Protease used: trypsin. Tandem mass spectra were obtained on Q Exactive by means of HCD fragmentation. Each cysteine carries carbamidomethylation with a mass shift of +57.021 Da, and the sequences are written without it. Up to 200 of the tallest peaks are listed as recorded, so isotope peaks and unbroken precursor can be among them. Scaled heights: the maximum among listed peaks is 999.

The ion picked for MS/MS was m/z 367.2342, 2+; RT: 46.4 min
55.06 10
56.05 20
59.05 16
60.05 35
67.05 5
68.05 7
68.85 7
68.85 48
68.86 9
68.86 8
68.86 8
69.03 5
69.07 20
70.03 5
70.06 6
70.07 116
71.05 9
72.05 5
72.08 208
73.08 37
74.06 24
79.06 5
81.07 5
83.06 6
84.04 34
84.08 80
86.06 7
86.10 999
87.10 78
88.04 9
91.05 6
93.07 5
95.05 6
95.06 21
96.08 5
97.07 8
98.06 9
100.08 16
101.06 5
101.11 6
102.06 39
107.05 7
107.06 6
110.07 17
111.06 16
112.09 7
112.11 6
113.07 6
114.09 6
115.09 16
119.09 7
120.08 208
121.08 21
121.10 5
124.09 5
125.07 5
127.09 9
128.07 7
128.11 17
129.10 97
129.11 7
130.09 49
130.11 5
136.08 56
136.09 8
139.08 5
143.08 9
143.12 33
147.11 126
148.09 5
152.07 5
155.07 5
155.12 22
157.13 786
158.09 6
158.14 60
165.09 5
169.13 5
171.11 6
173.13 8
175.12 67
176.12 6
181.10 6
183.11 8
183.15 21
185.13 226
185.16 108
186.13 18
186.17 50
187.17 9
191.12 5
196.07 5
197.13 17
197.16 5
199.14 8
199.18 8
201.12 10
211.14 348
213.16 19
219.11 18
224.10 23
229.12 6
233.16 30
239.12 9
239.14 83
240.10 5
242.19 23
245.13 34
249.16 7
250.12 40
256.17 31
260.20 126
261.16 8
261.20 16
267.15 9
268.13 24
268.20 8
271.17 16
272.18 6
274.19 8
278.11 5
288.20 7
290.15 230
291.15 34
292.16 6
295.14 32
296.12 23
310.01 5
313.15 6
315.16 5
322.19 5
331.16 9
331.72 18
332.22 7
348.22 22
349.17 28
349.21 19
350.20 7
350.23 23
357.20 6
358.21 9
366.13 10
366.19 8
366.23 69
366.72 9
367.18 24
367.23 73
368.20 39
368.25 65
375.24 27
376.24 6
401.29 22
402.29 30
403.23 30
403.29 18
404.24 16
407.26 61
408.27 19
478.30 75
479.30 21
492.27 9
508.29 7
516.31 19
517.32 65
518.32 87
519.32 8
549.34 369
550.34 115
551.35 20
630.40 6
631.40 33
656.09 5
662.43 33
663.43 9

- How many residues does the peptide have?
  It has 7 residues.

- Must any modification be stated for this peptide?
  No, none.

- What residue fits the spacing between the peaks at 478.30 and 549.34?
  The observed gap, 71.04, agrees with the residue mass of alanine (A), 71.04.

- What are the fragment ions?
  147.11: y1 +K | 260.20: y2 +L | 407.26: y3 +F | 478.30: y4 +A | 549.34: y5 +A | 662.43: y6 +L | 331.72: y6++ | 185.13: b2 +AL | 256.17: b3 +A | 129.10: y1-H2O | 130.09: y1-NH3 | 242.19: y2-H2O | 157.13: a2 | 115.09: internal-AA-CO | 143.08: internal-AA | 191.12: internal-AF-CO | 219.11: internal-AF | 233.16: internal-FL-CO | 261.16: internal-FL | 290.15: internal-AAF | 403.23: internal-LAAF | 84.08: imm(K-NH3) | 86.10: imm(L/I) | 101.11: imm(K) | 120.08: imm(F) | 87.10: imm(L/I) M+1 | 121.08: imm(F) M+1 | 130.11: y1-H2O M+1 | 158.14: a2 M+1 | 186.13: b2 M+1 | 261.20: y2 M+1 | 291.15: internal-AAF M+1 | 292.16: internal-AAF M+2 | 404.24: internal-LAAF M+1 | 408.27: y3 M+1 | 479.30: y4 M+1 | 550.34: y5 M+1 | 551.35: y5 M+2 | 663.43: y6 M+1

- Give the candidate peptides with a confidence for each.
  ALAAFLK (very strong)

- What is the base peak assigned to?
  m/z 86.10, ion imm(L/I), the immonium ion of leucine or isoleucine.

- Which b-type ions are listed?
  b2 and b3.

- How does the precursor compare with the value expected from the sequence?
  Calc. m/z 367.2340, error +0.6 ppm.

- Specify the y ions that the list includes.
  y1, y2, y3, y4, y5 and y6.